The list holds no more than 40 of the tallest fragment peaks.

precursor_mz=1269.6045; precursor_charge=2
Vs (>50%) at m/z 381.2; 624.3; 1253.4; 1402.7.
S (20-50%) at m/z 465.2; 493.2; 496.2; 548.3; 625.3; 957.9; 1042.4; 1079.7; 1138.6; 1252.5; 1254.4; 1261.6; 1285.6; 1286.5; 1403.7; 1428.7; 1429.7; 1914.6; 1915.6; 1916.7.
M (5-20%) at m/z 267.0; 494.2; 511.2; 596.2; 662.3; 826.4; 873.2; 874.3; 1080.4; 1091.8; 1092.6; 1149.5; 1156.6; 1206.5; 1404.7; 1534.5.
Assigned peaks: -
Top hit: unknown

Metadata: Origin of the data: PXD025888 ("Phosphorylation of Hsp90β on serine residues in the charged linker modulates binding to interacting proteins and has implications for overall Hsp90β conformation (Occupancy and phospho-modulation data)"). Organism(s): Homo sapiens. The measurements were made on Orbitrap Fusion. The fragment scans are low resolution (about ±0.5 m/z).